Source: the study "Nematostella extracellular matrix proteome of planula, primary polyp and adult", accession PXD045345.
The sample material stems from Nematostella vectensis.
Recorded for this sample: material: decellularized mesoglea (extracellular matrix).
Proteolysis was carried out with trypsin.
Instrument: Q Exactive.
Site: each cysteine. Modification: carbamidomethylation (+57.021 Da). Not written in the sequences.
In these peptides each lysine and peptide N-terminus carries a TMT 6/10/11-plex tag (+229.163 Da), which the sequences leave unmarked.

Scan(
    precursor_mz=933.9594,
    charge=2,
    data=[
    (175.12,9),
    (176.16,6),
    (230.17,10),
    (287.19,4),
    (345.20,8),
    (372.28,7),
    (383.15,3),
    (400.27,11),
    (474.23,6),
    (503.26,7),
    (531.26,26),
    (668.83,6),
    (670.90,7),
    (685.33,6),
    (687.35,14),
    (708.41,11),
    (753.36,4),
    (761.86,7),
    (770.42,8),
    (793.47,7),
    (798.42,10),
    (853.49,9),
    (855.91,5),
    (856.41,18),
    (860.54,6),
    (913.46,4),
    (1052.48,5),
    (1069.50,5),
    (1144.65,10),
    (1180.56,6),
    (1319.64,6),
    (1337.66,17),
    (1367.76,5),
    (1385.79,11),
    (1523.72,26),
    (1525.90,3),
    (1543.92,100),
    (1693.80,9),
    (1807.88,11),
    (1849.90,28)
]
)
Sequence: DGEPGIP(+15.99)GPDGRP(+15.99)GER [0.35]
Observed mass: 1865.904 Da
Fragment matches: 175.12 y1 | 345.20 b1 | 383.15 int(P(+15.99)GPD) | 474.23 y4 | 503.26 a3 | 531.26 b3 | 668.83 y13^2 | 685.33 b5 | 687.35 y6 | 761.86 y15^2 | 770.42 a6 | 798.42 b6 | 1052.48 y10-17 | 1069.50 y10 | 1180.56 b10